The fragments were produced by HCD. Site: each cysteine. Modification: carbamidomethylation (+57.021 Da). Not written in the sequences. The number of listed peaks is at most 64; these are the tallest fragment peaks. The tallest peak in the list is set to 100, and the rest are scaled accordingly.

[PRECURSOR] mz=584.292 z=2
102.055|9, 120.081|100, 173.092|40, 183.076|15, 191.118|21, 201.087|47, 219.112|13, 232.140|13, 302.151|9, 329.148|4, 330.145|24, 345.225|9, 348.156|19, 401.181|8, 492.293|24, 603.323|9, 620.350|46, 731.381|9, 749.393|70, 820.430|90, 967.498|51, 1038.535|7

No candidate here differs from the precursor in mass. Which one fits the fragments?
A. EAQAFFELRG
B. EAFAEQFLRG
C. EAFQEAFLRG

Result: B, EAFAEQFLRG. In terms of matched b and y ions, the counts are 6 for A, 10 for B and 8 for C.

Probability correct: 0.99
Fragment annotation:
- y2, 232.140
- y3, 345.225
- y4, 492.293
- y5, 620.350
- y6, 749.393
- y7, 820.430
- y8, 967.498
- y9, 1038.535
- b2, 201.087
- b3, 348.156
- y5-NH3, 603.323
- y6-H2O, 731.381
- b2-H2O, 183.076
- b3-H2O, 330.145
- b4-H2O, 401.181
- a1, 102.055
- a2, 173.092
- AF-CO internal, 191.118
- AF internal, 219.112
- AEQ internal, 329.148
- immonium F, 120.081